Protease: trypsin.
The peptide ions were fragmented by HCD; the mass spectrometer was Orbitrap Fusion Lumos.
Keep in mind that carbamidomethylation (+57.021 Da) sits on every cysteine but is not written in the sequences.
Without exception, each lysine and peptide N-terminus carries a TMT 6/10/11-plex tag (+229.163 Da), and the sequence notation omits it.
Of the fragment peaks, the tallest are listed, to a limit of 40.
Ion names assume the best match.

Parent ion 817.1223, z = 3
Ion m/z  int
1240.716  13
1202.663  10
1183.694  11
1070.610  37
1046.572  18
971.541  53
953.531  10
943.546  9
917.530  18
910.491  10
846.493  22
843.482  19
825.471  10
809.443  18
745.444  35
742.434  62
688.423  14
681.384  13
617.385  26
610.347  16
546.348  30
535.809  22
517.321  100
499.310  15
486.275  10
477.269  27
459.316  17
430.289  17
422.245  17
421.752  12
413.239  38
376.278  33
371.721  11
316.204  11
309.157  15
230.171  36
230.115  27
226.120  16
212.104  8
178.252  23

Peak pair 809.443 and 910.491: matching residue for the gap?
A gap of 101.048 fits threonine (T), residue mass 101.048.

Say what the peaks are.
376.278 = y1+; 610.347 = y3+; 681.384 = y4+; 809.443 = y6+; 910.491 = y7+; 430.289 = b2+; 517.321 = b3+; 742.434 = b5+; 843.482 = b6+; 971.541 = b7+; 1070.610 = b8+; 1183.694 = b9+; 1240.716 = b10+; 459.316 = y2-CH4SO+; 546.348 = y3-CH4SO+; 617.385 = y4-CH4SO+; 688.423 = y5-CH4SO+; 745.444 = y6-CH4SO+; 846.493 = y7-CH4SO+; 917.530 = y8-CH4SO+; 1046.572 = y9-CH4SO+; 1202.663 = y11-CH4SO+; 499.310 = b3-H2O+; 825.471 = b6-H2O+; 953.531 = b7-H2O+; 943.546 = a7+; 212.104 = QT-H2O internal; 226.120 = PQ internal; 230.115 = QT internal; 230.171 = tag ion

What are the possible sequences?
SLSPQTQVIGVEATGAASM(+15.99)K
Posterior probability: 99%